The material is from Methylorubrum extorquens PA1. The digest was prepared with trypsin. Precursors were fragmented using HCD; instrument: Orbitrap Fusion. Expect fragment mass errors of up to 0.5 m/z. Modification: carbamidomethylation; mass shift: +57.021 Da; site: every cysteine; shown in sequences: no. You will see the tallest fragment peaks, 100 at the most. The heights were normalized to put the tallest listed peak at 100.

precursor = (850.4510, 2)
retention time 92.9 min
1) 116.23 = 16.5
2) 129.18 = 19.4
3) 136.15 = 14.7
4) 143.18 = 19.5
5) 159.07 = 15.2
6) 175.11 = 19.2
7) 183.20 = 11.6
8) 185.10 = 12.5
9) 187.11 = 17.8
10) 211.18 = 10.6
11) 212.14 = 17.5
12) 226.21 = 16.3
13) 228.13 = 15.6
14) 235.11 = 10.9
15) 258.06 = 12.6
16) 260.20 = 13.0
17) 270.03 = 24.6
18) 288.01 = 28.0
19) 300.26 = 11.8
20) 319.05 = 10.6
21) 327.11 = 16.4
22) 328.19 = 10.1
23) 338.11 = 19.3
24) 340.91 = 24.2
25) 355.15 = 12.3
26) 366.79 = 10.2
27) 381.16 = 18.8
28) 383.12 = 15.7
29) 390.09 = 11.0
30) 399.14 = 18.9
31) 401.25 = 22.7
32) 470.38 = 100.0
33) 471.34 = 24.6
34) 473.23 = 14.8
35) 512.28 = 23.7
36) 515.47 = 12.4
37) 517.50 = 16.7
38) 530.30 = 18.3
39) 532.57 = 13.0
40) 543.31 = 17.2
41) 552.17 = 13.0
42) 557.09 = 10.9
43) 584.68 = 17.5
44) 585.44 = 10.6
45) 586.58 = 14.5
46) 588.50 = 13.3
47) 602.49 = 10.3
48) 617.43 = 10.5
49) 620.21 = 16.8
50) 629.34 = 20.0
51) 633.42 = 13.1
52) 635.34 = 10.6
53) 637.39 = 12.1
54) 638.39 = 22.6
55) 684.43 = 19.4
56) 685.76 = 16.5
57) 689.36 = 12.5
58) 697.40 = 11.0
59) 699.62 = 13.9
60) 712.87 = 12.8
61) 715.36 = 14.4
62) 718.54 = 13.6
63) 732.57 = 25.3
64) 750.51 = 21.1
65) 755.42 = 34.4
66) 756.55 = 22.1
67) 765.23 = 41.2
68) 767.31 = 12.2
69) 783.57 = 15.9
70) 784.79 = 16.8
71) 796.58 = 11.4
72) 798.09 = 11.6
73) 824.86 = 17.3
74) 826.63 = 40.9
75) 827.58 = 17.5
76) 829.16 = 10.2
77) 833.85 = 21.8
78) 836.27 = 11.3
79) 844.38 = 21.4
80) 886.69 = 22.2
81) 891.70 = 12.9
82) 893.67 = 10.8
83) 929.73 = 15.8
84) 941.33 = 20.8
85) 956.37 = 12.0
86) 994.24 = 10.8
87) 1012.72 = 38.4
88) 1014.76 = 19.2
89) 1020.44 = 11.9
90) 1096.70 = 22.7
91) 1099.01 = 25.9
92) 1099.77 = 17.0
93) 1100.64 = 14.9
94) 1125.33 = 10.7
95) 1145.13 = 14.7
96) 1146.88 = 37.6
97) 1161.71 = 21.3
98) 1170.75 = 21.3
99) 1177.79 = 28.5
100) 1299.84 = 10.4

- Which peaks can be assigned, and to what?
  129.18 y1-H2O | 187.11 b2 | 260.20 y2 or a3 | 270.03 b3-H2O | 288.01 b3 | 383.12 b4-H2O | 401.25 b4 | 470.38 y4 | 471.34 y4 iso1 | 512.28 b5-H2O | 530.30 b5 | 684.43 y6 | 755.42 y7 | 826.63 y8 | 827.58 y8 iso1 | 1012.72 y9 | 1170.75 y11 | 1299.84 y12

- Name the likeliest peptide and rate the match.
  * ADTIEASWAAVDPLLK	0.99

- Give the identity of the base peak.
  Ion y4 is the peak at m/z 470.38: the last 4 residues (PLLK), charge 1+.